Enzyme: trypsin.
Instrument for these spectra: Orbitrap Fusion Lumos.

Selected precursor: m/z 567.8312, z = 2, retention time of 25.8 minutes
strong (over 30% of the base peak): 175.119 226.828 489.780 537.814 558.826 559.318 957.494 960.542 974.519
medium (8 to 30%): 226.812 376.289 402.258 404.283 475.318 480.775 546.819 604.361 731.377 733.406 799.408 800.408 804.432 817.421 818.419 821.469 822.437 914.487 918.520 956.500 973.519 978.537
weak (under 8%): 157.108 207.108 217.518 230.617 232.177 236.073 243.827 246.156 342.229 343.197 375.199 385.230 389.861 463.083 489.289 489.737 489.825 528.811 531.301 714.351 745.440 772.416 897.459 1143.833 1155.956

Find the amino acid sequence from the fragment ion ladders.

The 2+ precursor ion, m/z 567.8312, has neutral mass 1133.648 Da.

y-ion series, C-terminus onward, starting at 19.018 (water plus a proton):
y1 175.119: +156.101 = R
y3 402.258: +227.139 = possibly A + R, or L/I + N, or Q + V
y4 531.301: +129.043 = E
y6 731.377: +200.076 = possibly A + E
Remainder from the last y ion to MH+: 403.28 = V with the terminal +304.21

In the b series, reading runs from the N-terminus and begins at a proton (1.007):
b1 404.283: +403.276 = V with the terminal +304.21
b2 475.318: +71.035 = A
b3 604.361: +129.043 = E
b4 733.406: +129.045 = E
b5 804.432: +71.026 = A
b6 960.542: +156.110 = R
Delta mass, final b ion to full peptide (MH+ minus water): 156.10 = R

The sequence assigned to this spectrum is [+304.2071]-VAEEARR, and its computed mass is 1133.648 Da.

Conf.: firm, 98%
Labelled peaks:
| m/z | ion |
|---|---|
| 157.108 | y1-H2O |
| 175.119 | y1 |
| 376.289 | a1 |
| 385.230 | y3-NH3 |
| 402.258 | y3 |
| 404.283 | b1 |
| 475.318 | b2 |
| 480.775 | b6++ |
| 531.301 | y4 |
| 558.826 | precursor-H2O++ |
| 559.318 | precursor-NH3++ |
| 604.361 | b3 |
| 714.351 | y6-NH3 |
| 731.377 | y6 |
| 733.406 | b4 |
| 804.432 | b5 |
| 960.542 | b6 |